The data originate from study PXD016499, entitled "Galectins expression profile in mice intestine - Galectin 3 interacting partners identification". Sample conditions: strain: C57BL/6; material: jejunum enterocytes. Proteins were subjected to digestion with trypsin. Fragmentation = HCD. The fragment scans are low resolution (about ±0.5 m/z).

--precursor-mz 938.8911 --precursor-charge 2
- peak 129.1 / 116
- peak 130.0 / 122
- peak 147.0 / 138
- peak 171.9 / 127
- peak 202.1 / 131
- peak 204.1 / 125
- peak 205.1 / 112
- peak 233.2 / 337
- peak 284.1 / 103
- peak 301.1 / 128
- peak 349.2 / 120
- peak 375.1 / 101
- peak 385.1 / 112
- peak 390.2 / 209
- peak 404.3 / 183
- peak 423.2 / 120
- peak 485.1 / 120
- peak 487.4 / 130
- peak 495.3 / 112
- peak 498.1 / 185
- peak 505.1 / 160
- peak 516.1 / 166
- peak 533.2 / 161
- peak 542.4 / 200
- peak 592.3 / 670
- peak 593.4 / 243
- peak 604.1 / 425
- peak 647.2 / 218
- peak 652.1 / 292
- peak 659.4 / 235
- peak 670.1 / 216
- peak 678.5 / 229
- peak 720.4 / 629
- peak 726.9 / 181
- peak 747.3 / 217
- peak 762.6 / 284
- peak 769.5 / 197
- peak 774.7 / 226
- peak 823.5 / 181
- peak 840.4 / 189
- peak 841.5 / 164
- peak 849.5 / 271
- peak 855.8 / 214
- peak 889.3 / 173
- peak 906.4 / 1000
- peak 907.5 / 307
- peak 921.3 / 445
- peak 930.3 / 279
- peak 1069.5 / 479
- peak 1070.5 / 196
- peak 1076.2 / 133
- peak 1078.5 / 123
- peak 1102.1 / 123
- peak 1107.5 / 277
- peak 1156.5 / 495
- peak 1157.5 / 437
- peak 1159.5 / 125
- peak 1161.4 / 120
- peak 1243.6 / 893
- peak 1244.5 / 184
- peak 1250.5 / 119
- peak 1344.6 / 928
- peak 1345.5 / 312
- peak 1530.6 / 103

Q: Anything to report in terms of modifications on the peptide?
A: No modification to report.

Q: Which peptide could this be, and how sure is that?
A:
1) MTNGETSSYWQSDGSAR - almost certain, 99%

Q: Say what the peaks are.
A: {"233.2": "b2", "390.2": "y4", "404.3": "b4", "533.2": "b5", "592.3": "y6", "593.4": "y6 isotope", "720.4": "y7", "906.4": "y8", "907.5": "y8 isotope", "1069.5": "y9", "1070.5": "y9 isotope", "1156.5": "y10", "1243.6": "y11", "1244.5": "y11 isotope", "1344.6": "y12", "1345.5": "y12 isotope", "1530.6": "y14"}

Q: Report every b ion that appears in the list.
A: b2, b4 and b5.

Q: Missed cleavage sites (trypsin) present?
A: It has none.

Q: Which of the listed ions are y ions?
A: y4, y6, y7, y8, y9, y10, y11, y12 and y14.